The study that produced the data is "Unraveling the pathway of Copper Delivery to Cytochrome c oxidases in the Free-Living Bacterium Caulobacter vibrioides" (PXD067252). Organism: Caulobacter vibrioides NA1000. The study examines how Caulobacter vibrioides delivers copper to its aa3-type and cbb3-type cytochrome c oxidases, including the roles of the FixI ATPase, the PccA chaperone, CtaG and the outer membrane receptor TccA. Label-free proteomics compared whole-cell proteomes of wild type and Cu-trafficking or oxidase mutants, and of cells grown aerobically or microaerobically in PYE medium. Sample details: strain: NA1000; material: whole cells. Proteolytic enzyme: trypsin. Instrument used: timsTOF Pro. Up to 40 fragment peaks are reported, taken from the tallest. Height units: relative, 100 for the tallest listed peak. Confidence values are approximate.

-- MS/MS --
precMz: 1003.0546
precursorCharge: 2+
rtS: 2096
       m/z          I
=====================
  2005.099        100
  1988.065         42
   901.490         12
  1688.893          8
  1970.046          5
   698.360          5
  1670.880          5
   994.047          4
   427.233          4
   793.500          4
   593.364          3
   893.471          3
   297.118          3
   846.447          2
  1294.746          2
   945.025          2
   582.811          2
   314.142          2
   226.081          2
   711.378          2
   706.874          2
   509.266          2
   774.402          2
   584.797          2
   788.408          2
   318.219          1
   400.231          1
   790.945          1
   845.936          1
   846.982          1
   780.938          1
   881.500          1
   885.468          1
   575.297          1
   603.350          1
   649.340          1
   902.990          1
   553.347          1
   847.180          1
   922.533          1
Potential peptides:
1) QNAIVANHNLHSLYLIGK, probability 90%
PTMs: none
Mass error: +2.1 ppm
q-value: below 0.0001
From protein: WecG/TagA-family glycosyltransferase HfsJ (hfsJ, A0A0H3C3R6)
Taxon: Caulobacter vibrioides
Observed mass: 2004.095 Da
Stretches of unproven order: Q1-A3, V5-N7, H8-L13, G17-K18
Marked peaks: 226.081 b2-17, 297.118 b3-17, 314.142 b3, 427.233 b4, 509.266 b5-17, 593.364 y5, 698.360 b13-17^2, 706.874 b13^2, 711.378 b7, 780.938 y14-18^2, 788.408 b14^2, 901.490 b16^2, 994.047 precursor-18^2, 1294.746 y11, 1670.880 b15-18, 1688.893 b15, 2005.099 precursor